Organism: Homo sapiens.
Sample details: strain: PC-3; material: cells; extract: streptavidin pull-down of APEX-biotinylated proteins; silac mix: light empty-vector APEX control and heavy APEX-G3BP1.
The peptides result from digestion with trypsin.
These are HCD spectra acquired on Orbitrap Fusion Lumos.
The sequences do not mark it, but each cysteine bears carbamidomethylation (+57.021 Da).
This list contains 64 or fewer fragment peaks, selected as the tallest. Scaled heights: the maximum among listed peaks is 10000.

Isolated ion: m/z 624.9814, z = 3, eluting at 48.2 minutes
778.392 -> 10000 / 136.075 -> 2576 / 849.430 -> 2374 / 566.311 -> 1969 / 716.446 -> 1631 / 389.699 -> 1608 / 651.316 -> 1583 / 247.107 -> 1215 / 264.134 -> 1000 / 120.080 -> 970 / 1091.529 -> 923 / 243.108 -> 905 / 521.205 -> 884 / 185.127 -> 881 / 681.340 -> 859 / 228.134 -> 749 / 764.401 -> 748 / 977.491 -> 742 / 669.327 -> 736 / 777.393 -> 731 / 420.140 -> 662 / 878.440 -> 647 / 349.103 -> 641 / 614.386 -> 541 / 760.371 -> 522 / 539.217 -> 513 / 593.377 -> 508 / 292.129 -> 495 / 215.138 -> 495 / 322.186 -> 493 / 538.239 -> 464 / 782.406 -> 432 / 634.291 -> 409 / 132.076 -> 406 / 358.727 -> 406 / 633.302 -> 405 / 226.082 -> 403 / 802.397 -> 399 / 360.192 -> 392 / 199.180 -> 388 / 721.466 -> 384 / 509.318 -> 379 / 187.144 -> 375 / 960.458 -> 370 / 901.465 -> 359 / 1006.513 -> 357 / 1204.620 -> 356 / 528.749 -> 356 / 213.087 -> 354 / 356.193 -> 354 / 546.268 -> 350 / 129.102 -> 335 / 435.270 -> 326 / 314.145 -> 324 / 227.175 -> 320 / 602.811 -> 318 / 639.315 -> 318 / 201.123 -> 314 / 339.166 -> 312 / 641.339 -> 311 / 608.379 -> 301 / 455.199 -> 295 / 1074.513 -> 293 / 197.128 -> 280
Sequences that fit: {"QYYTLLNQAPDMLHR[+10.0083]": "99%"}
Modified residues: a heavy SILAC label on R15 | Theoretical neutral mass: 1871.9228 Da | Error: -0.2 ppm | Explained intensity: 69% | Cleavages seen: 11 of 14 | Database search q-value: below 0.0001 | Protein: Ras GTPase-activating protein-binding protein 1 (G3BP1, Q13283) | Protein positions: 18-32 | Organism: Homo sapiens | Observed mass: 1871.922 Da | Residues whose order the peaks leave open: Q1-Y2, Y3-L5
Fragment assignments: imm Y = 136.08, y1 = 185.13, internal-TL-CO = 187.14, internal-TL-H2O = 197.13, internal-LL-CO = 199.18, internal-PD = 213.09, internal-TL = 215.14, internal-LL = 227.18, internal-LN = 228.13, internal-NQ = 243.11, a2 = 264.13, b2 = 292.13, internal-NQA = 314.15, y2 = 322.19, internal-LNQ = 356.19, y6++ = 389.70, y3 = 435.27, b4-NH3 = 539.22, y9++ = 546.27, y4 = 566.31, y10++ = 602.81, b5-H2O = 651.32, b5 = 669.33, y5 = 681.34, b6-H2O = 764.40, y6 = 778.39, b6 = 782.41, y7 = 849.43, b7-H2O = 878.44, y8-NH3 = 960.46, y8 = 977.49, y9-NH3 = 1074.51, y9 = 1091.53, y10 = 1204.62